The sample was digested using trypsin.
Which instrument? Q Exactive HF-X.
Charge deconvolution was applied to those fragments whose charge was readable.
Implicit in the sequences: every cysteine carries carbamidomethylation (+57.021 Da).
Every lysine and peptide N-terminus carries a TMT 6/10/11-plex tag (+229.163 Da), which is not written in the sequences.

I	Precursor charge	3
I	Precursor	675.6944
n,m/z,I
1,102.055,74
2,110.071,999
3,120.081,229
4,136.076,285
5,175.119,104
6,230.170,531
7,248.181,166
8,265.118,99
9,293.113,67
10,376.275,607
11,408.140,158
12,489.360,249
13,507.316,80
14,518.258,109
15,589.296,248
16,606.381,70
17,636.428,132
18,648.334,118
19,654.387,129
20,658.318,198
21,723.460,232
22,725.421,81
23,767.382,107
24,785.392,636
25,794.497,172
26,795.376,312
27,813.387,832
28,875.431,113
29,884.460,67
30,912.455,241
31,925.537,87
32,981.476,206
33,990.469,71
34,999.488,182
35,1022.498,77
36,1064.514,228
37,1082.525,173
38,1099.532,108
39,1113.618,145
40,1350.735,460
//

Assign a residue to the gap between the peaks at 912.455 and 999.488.
The residue mass of serine (S) is 87.032, which matches the gap of 87.033.

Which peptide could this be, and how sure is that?
GACASHVSTMASFLK
Conf.: almost certain, 99%
Other possibilities: none

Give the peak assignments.
110.071 immonium H | 813.387 b6 | 785.392 a6 | 376.275 y1 | 230.170 cleaved tag | 795.376 b6-H2O | 489.360 y2 | 589.296 b4 | 912.455 b7 | 723.460 y4 | 120.081 immonium F | 981.476 b8-H2O | 658.318 b5-H2O | 999.488 b8 | 1082.525 b9-H2O | 794.497 y5 | 1113.618 y8 | 636.428 y3 | 518.258 b3 | 925.537 y6 | 884.460 a7

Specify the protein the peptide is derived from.
Drebrin-like protein (DBNL, Q9UJU6), residues 95 to 109.

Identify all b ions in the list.
b3, b4, b6, b7 and b8.

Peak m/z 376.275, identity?
Assignment for m/z 376.275: y1, i.e. the last residue (K), charge 1+.

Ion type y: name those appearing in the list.
y1, y2, y3, y4, y5, y6 and y8.